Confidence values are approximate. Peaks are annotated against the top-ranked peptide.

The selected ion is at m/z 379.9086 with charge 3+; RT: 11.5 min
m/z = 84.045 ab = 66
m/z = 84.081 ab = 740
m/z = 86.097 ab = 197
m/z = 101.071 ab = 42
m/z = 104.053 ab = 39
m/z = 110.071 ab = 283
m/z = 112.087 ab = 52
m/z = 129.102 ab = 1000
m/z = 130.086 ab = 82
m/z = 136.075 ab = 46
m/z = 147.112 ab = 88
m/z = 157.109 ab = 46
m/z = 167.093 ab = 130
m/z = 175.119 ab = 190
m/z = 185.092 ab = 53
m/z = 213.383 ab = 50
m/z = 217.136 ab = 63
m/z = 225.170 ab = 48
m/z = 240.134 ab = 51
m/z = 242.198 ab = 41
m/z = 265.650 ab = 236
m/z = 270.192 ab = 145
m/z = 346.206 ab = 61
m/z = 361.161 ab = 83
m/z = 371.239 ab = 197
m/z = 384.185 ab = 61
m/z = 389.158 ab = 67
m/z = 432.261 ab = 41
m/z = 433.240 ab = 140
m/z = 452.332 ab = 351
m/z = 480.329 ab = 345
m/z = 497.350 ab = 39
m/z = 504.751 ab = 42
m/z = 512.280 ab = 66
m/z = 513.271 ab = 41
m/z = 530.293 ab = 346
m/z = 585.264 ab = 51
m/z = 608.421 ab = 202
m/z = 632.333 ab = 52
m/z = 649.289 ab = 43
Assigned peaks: immonium Q-NH3 84.045 | immonium K-NH3 84.081 | immonium L/I 86.097 | immonium Q 101.071 | immonium R-NH3 112.087 | y1-H2O 129.102 | y1-NH3 130.086 | y1 147.112 | b3-H2O^2 175.119 | a2 242.198 | y5^2 265.650 | b2 270.192 | y3 346.206 | int PSAQ 384.185 | y4 433.240 | a4 452.332 | b4 480.329 | y5-H2O 512.280 | y5-NH3 513.271 | y5 530.293 | b5 608.421
Top candidate: RIPLKPSAQK, 0.99
PTMs: none | Formula: C51H92N16O13 | Intensity explained: 76% | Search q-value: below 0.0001 | Measured neutral mass: 1136.704 Da

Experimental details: The biological material was derived from Maribacter sp. MAR_2009_72. The sample: strain: MAR_2009_72 (DSM 29384); material: cells; medium: HaHa_100V with 0.3 g/L casamino acids; treatment: galactose; dose: 2 g/L; time: harvest at OD600 0.25. Digestion enzyme: trypsin. Note that the data were acquired on Q Exactive HF with HCD fragmentation.